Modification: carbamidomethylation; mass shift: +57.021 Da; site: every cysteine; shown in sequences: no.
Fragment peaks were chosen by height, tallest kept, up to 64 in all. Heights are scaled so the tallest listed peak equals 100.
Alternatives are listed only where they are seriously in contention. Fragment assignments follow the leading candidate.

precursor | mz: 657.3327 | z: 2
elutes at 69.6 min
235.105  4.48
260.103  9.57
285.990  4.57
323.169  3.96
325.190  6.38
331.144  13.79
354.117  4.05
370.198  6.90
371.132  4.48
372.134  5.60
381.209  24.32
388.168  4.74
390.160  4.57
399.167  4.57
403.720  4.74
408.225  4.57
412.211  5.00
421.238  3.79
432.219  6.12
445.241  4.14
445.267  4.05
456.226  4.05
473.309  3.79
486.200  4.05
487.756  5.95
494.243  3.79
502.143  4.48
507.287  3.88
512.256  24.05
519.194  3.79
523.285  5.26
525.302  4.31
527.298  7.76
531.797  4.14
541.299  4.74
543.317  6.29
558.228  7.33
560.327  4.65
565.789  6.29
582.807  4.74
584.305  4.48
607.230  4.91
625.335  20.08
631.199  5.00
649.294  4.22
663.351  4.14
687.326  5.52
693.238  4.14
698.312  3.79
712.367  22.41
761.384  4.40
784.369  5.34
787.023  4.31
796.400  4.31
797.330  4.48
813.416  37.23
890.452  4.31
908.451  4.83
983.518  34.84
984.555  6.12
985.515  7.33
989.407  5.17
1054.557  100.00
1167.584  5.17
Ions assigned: internal-SF (235.11), b2 (260.10), b3 (331.14), b4-NH3 (371.13), y3 (381.21), b4 (388.17), y4-H2O (494.24), y4 (512.26), y11-H2O^2+ (582.81), y5 (625.34), y6 (712.37), y7-NH3 (796.40), y7 (813.42), y9 (983.52), y10 (1054.56)
Peptide candidates:
- MQAGITSIMSFK - 0.99
Cleavages seen: 8 of 11
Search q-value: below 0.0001
Neutral mass: 1312.651 Da
Order not shown by the fragments: M1-Q2, S10-K12

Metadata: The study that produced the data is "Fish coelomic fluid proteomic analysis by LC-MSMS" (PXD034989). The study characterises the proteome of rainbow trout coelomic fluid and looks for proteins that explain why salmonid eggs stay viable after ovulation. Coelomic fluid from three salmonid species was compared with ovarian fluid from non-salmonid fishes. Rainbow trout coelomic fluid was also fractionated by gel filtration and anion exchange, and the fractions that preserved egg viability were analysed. Proteins were digested with trypsin. Run on timsTOF Pro.